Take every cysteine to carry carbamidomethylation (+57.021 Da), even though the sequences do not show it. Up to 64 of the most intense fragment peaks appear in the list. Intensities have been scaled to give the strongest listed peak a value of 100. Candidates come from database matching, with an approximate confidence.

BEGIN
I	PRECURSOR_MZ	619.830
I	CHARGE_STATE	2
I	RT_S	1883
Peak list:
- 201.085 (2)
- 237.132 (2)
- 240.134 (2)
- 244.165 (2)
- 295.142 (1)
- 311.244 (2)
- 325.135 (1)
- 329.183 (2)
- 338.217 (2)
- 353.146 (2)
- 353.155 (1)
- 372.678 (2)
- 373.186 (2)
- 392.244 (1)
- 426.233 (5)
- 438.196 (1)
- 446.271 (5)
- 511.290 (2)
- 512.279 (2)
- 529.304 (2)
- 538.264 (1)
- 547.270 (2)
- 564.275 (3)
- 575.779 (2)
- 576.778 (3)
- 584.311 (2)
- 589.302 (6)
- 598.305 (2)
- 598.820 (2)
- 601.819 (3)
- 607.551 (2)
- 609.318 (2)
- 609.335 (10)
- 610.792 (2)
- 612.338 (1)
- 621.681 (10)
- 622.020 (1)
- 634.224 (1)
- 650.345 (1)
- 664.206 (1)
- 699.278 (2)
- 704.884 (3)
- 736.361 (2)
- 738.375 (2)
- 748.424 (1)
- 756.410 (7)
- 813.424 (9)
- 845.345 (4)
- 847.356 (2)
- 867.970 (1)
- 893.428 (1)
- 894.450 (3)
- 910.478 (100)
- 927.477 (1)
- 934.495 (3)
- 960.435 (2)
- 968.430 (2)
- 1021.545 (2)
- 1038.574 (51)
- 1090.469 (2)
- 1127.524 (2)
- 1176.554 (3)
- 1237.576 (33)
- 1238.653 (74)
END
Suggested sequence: AEKPGFYSAIR
Posterior probability: 0.99
Mods: none
Matched intensity: 65%
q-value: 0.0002
Protein match: Adenosylhomocysteinase (ahcY, Q9ABH0)
Observed mass: 1237.645 Da
Order not fixed by the main ion series: S8-R11
Fragment annotation:
b2 201.085
b3 329.183
b4 426.233
y4 446.271
y10²⁺ 584.311
y5 609.335
y6 756.410
y7 813.424
y8 910.478
y9-NH3 1021.545
y9 1038.574
prec 1238.653

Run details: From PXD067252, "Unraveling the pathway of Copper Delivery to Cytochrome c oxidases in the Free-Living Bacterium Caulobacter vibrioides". The sample was sourced from Caulobacter vibrioides NA1000. Conditions of this sample: strain: NA1000; material: whole cells. Proteins were digested with trypsin. Spectra from timsTOF Pro.